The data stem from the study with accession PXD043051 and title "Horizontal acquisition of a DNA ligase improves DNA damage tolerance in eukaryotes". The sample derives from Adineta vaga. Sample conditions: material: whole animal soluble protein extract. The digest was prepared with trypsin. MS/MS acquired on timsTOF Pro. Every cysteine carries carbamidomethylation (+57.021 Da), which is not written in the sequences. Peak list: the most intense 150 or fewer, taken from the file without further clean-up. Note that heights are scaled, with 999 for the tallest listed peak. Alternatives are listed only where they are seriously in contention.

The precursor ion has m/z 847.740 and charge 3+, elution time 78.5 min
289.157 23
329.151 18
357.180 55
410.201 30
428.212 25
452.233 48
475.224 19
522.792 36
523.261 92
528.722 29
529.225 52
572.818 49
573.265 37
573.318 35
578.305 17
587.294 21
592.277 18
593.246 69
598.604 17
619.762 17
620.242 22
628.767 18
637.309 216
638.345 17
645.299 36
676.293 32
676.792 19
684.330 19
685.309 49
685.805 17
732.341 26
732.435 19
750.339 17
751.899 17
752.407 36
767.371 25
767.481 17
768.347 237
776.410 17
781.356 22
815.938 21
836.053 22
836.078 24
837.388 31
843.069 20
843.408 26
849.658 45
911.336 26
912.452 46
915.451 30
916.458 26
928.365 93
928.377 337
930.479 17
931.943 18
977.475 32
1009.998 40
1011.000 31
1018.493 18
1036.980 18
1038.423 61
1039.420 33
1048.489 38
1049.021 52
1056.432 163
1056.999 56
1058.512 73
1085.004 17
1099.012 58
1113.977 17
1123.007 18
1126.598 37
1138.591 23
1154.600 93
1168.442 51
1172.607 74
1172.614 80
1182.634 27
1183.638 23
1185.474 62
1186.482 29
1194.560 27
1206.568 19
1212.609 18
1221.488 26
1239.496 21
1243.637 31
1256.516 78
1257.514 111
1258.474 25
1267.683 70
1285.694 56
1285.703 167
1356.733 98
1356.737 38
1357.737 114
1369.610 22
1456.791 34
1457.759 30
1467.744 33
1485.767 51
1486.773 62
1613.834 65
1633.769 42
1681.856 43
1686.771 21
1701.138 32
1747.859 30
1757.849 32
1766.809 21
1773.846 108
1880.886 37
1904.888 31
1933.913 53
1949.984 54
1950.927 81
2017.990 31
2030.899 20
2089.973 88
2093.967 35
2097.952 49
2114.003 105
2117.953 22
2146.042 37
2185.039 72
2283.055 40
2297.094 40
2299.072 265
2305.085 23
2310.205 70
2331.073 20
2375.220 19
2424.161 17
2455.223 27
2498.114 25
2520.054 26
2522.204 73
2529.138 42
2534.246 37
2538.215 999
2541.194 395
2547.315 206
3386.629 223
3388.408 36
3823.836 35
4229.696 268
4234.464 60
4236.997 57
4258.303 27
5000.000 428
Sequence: ELNAYALHFIIAEQCMNAYNR, 99%
Formula: C112H169N31O33S2; Theoretical neutral mass: 2540.1940 Da; Matched intensity: 44%; Bonds covered: 17 of 20; Residues whose order the peaks leave open: A6-L7, F9-I10, N20-R21
Marked peaks: 289.157: y2+, 452.233: y3+, 523.261: y4+, 637.309: y5+, 768.347: y6+, 928.377: y7+, 1056.432: y8+, 528.722: y8++, 1185.474: y9+, 593.246: y9++, 1256.516: y10+, 628.767: y10++, 1369.610: y11+, 685.309: y11++, 1766.809: y14+, 1950.927: y16+, 2114.003: y17+, 2185.039: y18+, 2299.072: y19+, 1206.568: y20++, 357.180: b3+, 428.212: b4+, 912.452: b8+, 1172.607: b10+, 1285.694: b11+, 1356.733: b12+, 1485.767: b13+, 1613.834: b14+, 1773.846: b15+, 1904.888: b16+, 2089.973: b18+, 911.336: y7-NH3+, 1168.442: y9-NH3+, 1239.496: y10-NH3+, 619.762: y10-H2O++, 620.242: y10-NH3++, 676.293: y11-H2O++, 931.943: y15-NH3++, 1933.913: y16-NH3+, 1048.489: y17-H2O++, 410.201: b4-H2O+, 573.265: b5-H2O+, 645.299: b6-NH3+, 1154.600: b10-H2O+, 578.305: b10-NH3++, 1267.683: b11-H2O+, 1467.744: b13-H2O+, 1036.980: b18-NH3++, 2541.194: prec+, 676.792: y11-H2O++ isotope, 685.805: y11++ isotope, 1186.482: y9+ isotope, 1257.514: y10+ isotope, 1357.737: b12+ isotope, 1486.773: b13+ isotope